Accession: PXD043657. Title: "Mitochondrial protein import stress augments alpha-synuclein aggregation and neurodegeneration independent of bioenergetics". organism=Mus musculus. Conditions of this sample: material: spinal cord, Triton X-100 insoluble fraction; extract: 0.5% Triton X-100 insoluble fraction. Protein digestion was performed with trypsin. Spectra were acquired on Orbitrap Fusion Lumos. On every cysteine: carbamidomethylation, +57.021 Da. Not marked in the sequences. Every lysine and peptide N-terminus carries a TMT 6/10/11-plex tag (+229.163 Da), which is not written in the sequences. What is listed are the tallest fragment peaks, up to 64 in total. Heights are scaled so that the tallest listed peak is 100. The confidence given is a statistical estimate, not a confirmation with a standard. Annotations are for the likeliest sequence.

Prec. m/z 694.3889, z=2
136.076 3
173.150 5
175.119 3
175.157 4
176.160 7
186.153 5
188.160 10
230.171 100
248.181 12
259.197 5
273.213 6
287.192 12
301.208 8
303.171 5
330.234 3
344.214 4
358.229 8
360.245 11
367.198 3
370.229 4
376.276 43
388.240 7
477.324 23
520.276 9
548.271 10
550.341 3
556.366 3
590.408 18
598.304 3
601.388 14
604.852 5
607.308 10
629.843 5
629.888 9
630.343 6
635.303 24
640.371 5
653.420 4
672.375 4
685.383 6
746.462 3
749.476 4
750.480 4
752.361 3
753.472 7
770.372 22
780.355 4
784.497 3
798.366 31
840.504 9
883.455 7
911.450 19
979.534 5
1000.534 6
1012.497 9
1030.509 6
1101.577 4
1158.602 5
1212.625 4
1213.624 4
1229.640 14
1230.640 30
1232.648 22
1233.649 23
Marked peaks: immonium Y 136.08 | tag ion 230.17 | a1 259.20 | b1 287.19 | a2 360.25 | b2-H2O 370.23 | y1 376.28 | b2 388.24 | y2 477.32 | a3 520.28 | b3 548.27 | y3 590.41 | a4 607.31 | b4 635.30 | precursor-H2O++ 685.38 | y4 753.47 | a5 770.37 | b5-H2O 780.36 | b5 798.37 | y5 840.50 | a6 883.46 | b6 911.45 | y6 1000.53 | b7 1012.50 | y7 1101.58
Call: GTCSYLTK, very strong, 99%
Modifications: only the fixed ones
Chemical formula: C55[13C]8H104N12[15N]2O18S
Precursor mass error: +3.6 ppm
Cleavages seen: 7 of 7
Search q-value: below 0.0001
Source protein: Phosphorylase b kinase regulatory subunit beta (Phkb, Q7TSH2)
Location: 1056-1063
Species: Mus musculus
Residues the ladder does not order: none